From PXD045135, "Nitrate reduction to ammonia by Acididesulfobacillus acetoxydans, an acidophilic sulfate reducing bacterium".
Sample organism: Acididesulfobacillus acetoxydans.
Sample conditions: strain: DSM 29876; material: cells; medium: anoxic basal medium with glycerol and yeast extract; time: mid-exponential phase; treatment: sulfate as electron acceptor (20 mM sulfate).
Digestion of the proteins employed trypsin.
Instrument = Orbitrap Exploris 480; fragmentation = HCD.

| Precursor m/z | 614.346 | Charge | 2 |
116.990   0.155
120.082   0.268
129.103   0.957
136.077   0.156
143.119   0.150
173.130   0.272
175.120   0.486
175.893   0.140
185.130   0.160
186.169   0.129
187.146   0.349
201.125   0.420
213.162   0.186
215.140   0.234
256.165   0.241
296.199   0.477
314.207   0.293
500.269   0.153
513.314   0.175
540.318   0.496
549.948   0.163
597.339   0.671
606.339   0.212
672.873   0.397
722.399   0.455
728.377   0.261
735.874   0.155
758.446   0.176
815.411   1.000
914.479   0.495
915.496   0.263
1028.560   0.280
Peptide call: VTIVSMGPPQAK (near certain)
Share of listed intensity explained: 59% | Bond coverage: 6 of 11 | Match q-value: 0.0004 | From protein: Electron transfer flavoprotein small subunit (DEACI_2541, A0A8S0WZA0) | Residues: 56-67 | Taxon: Acididesulfobacillus acetoxydans | Observed mass: 1226.677 Da
Fragment assignments: 129.103 = y1-H2O; 173.130 = a2; 187.146 = internal-TI-CO; 201.125 = b2; 213.162 = internal-IV; 215.140 = internal-TI; 296.199 = b3-H2O; 314.207 = b3; 540.318 = y5; 597.339 = y6; 728.377 = y7; 815.411 = y8; 914.479 = y9